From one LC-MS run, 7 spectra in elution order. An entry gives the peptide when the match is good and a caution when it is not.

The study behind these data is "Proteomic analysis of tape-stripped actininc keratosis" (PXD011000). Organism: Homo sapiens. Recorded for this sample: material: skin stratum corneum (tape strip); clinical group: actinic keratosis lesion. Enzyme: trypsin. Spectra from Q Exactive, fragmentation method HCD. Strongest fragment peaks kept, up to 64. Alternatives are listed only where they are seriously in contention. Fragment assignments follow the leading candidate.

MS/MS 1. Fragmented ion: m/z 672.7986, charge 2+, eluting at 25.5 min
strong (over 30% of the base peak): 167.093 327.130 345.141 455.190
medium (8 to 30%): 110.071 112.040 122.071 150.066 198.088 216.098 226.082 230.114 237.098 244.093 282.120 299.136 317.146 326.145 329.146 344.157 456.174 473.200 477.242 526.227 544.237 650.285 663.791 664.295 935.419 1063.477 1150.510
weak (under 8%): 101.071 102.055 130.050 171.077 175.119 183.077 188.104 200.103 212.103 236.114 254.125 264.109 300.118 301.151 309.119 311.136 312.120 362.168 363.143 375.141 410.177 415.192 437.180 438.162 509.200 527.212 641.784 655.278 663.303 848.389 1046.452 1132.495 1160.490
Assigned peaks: y1 +R (175.119) | y5 (477.242) | y7 +GE (663.303) | y9 +GQ (848.389) | y10 +S (935.419) | y11 +Q (1063.477) | y12 +S (1150.510) | b2 +H(cam)S (282.120) | b3 +Q (410.177) | y11-NH3 (1046.452) | y12-H2O (1132.495) | b2-H2O (264.109) | a1 (167.093) | a2 (254.125) | parent-H2O++ (663.791) | internal SAG-H2O (198.088) | internal SAG (216.098) | internal GESA (345.141) | Imm-Q (101.071) | Imm-E (102.055) | Imm-H (110.071) | parent-H2O++ isotope (664.295)
Proposed peptide: H(cam)SQSGQGESAGSR
Confidence: 65%
Also possible: (cam)-HSQSGQGESAGSR (confidence 25%)

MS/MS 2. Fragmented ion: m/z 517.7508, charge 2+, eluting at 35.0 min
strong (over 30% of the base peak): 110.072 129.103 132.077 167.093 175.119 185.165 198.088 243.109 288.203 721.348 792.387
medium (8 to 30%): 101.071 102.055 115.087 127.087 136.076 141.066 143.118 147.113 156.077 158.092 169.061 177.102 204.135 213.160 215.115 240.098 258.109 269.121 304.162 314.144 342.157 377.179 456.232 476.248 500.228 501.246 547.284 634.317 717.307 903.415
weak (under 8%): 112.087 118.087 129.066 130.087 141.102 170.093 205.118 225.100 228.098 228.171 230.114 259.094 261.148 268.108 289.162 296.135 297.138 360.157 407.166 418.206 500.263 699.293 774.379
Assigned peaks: y1 +R (175.119) | y3 +SD (377.179) | y4 +V (476.248) | y5 +A (547.284) | y6 +S (634.317) | y7 +S (721.348) | y8 +A (792.387) | b2 +(cam)-GQ (243.109) | b3 +A (314.144) | y1-NH3 (158.092) | y8-H2O (774.379) | y9-NH3 (903.415) | b2-H2O (225.100) | b3-H2O (296.135) | a2 (215.115) | Imm-Q (101.071) | Imm-R-NH3 (112.087)
Proposed peptide: (cam)-GQASSAVSDR
Confidence: 35%
Also possible: another sequence or form (confidence 65%)

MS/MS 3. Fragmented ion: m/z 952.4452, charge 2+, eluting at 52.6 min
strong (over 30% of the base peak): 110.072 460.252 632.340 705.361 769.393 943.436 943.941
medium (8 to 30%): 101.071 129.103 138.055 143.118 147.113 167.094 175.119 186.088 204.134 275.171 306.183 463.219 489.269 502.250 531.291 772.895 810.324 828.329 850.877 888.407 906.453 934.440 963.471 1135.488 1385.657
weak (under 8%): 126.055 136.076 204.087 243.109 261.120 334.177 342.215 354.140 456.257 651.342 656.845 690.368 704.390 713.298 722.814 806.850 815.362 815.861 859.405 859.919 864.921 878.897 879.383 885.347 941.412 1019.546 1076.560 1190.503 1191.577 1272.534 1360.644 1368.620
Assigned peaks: y1 +K (147.113) | y2 +G (204.134) | y3 +A (275.171) | y5 +GQ (460.252) | y6 +A (531.291) | y7 +T (632.340) | y8 +H (769.393) | y9 +H (906.453) | y10 +I (1019.546) | b8 (885.347) | b10 +IH (1135.488) | b11 +H (1272.534) | b13++ +TA (722.814) | b15++ +GQ (815.362) | b16++ +A (850.877) | b17++ +G (879.383) | y1-H2O (129.103) | b15-NH3++ (806.850) | parent-H2O++ (943.436) | parent-NH3++ (943.941) | internal GQ (186.088) | Imm-Q (101.071) | Imm-H (110.072) | b15++ isotope (815.861)
Proposed peptide: (carb)-EAGQFGHDIHHTAGQAGK
Confidence: 75%
Also possible: another sequence or form (confidence 25%)

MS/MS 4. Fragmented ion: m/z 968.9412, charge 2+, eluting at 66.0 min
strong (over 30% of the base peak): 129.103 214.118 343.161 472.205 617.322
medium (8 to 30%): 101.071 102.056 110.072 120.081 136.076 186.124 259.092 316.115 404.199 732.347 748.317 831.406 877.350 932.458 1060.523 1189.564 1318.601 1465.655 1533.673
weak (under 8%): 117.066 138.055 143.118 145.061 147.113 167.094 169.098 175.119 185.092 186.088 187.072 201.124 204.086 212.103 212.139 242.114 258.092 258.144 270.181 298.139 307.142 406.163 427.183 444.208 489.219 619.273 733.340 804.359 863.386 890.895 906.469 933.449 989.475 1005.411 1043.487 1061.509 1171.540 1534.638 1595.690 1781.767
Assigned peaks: y1 +K (147.113) | y2 +C(cam) (307.142) | y3 +P (404.199) | y5 +GR (617.322) | y6 +D (732.347) | y7 +V (831.406) | y8 +T (932.458) | y9 +Q (1060.523) | y10 +E (1189.564) | y11 +E (1318.601) | y12 +F (1465.655) | y12++ (733.340) | y15++ +GEE (890.895) | b2 +(cam)-VG (214.118) | b3 +E (343.161) | b4 +E (472.205) | b5 +F (619.273) | b6 +E (748.317) | b7 +E (877.350) | b8 +Q (1005.411) | b13 (1533.673) | y9-NH3 (1043.487) | y10-H2O (1171.540) | a1 (129.103) | a2 (186.124) | a4 (444.208) | internal GE (187.072) | internal TV (201.124) | internal PC(cam) (258.092) | internal EE (259.092) | internal GEE (316.115) | internal EEF (406.163) | Imm-Q (101.071) | Imm-E (102.056) | Imm-F (120.081)
Proposed peptide: (cam)-VGEEFEEQTVDGRPC(cam)K
Confidence: 90%

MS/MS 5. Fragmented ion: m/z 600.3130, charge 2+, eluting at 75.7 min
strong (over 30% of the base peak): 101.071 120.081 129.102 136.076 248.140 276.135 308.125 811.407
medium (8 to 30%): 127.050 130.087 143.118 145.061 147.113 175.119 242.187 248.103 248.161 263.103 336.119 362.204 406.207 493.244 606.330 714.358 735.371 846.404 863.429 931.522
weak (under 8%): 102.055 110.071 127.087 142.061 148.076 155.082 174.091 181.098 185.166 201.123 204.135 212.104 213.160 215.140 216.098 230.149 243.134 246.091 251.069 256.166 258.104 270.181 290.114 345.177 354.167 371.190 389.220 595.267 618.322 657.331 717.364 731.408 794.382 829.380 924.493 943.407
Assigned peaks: y1 +R (175.119) | y7 (657.331) | y8 +G (714.358) | y9 +P (811.407) | y9++ (406.207) | y10 +I (924.493) | b2 +(cam)-AF (276.135) | b3 +I (389.220) | y9-NH3 (794.382) | a1 (101.071) | a2 (248.140) | internal GS-H2O (127.050) | internal PG-CO (127.087) | internal GS (145.061) | internal PG (155.082) | internal PGG (212.104) | internal PGGPSP (493.244) | Imm-F (120.081)
Proposed peptide: (cam)-AFIPGGPSPGSR
Confidence: 35%
Also possible: another sequence or form (confidence 65%)

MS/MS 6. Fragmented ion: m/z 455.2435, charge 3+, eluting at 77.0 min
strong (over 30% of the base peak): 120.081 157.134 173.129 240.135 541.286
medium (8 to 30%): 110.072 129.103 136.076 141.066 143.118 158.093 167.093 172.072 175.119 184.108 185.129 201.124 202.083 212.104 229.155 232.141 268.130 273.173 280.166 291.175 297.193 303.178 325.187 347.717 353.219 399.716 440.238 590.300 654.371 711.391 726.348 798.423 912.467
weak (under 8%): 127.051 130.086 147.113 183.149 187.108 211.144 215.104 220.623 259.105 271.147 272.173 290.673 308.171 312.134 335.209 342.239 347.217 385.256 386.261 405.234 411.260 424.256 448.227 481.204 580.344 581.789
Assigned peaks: y1 +R (175.119) | y2 +G (232.141) | y3 +A (303.178) | y4 +H (440.238) | y4++ (220.623) | y5 +T (541.286) | y5++ (271.147) | y6 +I (654.371) | y7 +G (711.391) | y8 +S (798.423) | y8++ (399.716) | y9 +N (912.467) | y12++ +D(-h2o)GI (590.300) | b2 +AL (185.129) | y1-NH3 (158.093) | y9-NH3++ (448.227) | y12-NH3++ (581.789) | a2 (157.134) | internal NS (202.083) | internal NSG (259.105) | internal LD(-h2o)G (268.130) | Imm-H (110.072)
Proposed peptide: ALD(-h2o)GINSGITHAGR
Confidence: 85%
Also possible: another sequence or form (confidence 15%)

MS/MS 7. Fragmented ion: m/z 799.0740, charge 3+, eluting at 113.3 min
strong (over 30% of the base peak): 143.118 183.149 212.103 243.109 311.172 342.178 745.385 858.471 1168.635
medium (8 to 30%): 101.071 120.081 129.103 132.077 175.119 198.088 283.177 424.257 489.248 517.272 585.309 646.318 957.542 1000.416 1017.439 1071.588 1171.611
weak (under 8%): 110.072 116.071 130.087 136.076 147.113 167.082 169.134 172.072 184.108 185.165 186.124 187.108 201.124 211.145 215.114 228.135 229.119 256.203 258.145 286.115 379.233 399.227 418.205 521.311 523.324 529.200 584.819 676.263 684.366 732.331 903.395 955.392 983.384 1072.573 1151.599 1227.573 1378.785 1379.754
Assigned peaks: y1 +R (175.119) | y3 +QD (418.205) | y4 +V (517.272) | y5 +E (646.318) | y6 +V (745.385) | y7 +I (858.471) | y8 +V (957.542) | y9 +N (1071.588) | y10 +P (1168.635) | y10++ (584.819) | y12 +PL (1378.785) | b2 +(cam)-GQ (243.109) | b3 +V (342.178) | b4 +F (489.248) | b6 +DQ (732.331) | b8 +NG (903.395) | b9 +N (1017.439) | b11 +PL (1227.573) | y10-NH3 (1151.599) | b9-NH3 (1000.416) | a2 (215.114) | internal NG (172.072) | internal PL-CO (183.149) | internal NP-CO (184.108) | internal VE-CO (201.124) | internal PL (211.145) | internal NP (212.103) | internal QV (228.135) | internal VE (229.119) | internal NGN (286.115) | internal PNV (311.172) | internal LPNV (424.257) | internal PLPNV (521.311) | internal PNVIV (523.324) | Imm-Q (101.071) | Imm-F (120.081)
Proposed peptide: (cam)-GQVFDQNGNPLPNVIVEVQDR
Confidence: 70%
Also possible: another sequence or form (confidence 30%)